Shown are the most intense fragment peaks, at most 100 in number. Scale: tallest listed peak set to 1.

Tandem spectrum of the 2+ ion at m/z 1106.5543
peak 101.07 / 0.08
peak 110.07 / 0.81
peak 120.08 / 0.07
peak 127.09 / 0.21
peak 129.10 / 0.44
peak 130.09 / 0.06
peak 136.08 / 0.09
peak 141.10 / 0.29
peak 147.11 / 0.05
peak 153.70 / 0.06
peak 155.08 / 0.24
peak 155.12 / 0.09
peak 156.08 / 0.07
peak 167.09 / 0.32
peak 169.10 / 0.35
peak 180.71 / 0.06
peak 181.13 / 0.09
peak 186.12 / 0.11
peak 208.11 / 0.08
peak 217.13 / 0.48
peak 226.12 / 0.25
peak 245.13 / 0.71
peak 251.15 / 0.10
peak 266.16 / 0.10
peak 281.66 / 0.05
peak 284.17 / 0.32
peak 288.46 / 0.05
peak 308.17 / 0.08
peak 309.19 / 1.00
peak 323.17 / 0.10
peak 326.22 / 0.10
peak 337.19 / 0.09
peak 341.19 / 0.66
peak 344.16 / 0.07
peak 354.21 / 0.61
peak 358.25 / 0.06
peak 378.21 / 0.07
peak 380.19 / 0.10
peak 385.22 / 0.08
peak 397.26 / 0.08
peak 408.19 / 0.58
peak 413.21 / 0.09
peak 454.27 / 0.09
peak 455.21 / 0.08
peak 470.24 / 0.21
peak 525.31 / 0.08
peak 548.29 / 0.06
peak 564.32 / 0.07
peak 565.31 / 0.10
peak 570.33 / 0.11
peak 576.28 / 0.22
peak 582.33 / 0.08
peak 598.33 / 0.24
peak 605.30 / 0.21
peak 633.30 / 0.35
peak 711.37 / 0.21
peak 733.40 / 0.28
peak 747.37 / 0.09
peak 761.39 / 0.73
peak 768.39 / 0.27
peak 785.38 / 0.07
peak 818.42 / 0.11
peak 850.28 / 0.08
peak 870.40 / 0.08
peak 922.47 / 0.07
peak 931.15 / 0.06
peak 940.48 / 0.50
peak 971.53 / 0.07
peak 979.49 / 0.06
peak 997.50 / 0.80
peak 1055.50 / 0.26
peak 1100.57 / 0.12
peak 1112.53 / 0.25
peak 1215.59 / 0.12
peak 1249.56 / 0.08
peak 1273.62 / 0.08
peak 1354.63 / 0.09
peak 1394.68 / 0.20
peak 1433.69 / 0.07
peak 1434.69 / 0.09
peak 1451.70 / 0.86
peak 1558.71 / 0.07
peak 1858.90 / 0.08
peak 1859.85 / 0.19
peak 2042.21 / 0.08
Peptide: KGPAPFYPLEDGTAGEQLH[Carbamidomethyl]K
Estimated confidence: more likely than not, 65%
Lower-ranked matches: other - less likely, 35%
Observed mass: 2211.094 Da
Marked peaks: 1451.70 [y13] | 110.07 [immonium H] | 997.50 [y9] | 761.39 [b7] | 245.13 [int. PF] | 341.19 [y2] | 354.21 [b4] | 408.19 [int. PFY] | 940.48 [y8] | 217.13 [int. PF-CO] | 129.10 [y1-H2O] | 169.10 [b2-NH3] | 733.40 [a7] | 768.39 [y6] | 226.12 [int. GPA] | 1112.53 [y10] | 598.33 [b6] | 155.08 [int. GP] | 576.28 [int. PAPFY] | 711.37 [y5] | 127.09 [int. GP-CO] | 1100.57 [b10] | 1215.59 [b11] | 570.33 [a6] | 186.12 [b2] | 326.22 [a4] | 565.31 [y4-NH3] | 337.19 [b4-NH3] | 747.37 [int. PFYPLE] | 1434.69 [y13-NH3] | 413.21 [int. PAPF] | 136.08 [immonium Y] | 1354.63 [y12] | 454.27 [y3] | 455.21 [int. PLED] | 1858.90 [y16] | 582.33 [y4] | 101.07 [immonium Q] | 308.17 [int. LH[Carbamidomethyl]] | 971.53 [b9] | 120.08 [immonium F] | 564.32 [y4-H2O] | 922.47 [y8-H2O] | 1433.69 [y13-H2O] | 979.49 [y9-H2O] | 130.09 [y1-NH3] | 147.11 [y1]

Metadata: Protein cleavage by trypsin. The peptide ions were fragmented by HCD; the mass spectrometer was Q Exactive.